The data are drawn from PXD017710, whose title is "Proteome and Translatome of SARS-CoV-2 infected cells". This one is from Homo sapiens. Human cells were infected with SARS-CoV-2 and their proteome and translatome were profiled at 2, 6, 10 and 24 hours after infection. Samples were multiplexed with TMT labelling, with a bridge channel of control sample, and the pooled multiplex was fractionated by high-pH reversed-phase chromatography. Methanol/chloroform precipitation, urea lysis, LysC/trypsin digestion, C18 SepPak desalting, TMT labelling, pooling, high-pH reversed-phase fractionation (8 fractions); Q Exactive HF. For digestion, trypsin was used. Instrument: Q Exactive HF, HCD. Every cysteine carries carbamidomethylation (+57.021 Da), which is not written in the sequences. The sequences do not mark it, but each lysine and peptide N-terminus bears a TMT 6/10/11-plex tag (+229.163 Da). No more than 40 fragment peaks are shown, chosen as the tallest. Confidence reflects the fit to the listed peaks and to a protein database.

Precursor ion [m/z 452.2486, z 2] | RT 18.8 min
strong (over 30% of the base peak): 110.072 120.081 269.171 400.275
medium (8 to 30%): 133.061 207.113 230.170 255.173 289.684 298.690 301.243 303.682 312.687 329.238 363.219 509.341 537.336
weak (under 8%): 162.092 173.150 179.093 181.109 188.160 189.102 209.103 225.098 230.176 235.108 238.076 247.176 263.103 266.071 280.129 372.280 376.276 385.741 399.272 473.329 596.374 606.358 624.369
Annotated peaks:
280.129 y3 +GFG
329.238 b1 +V
400.275 b2 +A
537.336 b3 +H
624.369 b4 +S
312.687 b4^2
606.358 b4-H2O
303.682 b4-H2O^2
301.243 a1
372.280 a2
509.341 a3
596.374 a4
181.109 AH-CO internal
209.103 AH internal
225.098 HS internal
110.072 Imm-H
120.081 Imm-F
230.170 intact tag
Proposed peptide: VAHSGFG
Assignment confidence: 60%
Close rivals: other 40%
Precursor neutral mass: 902.483 Da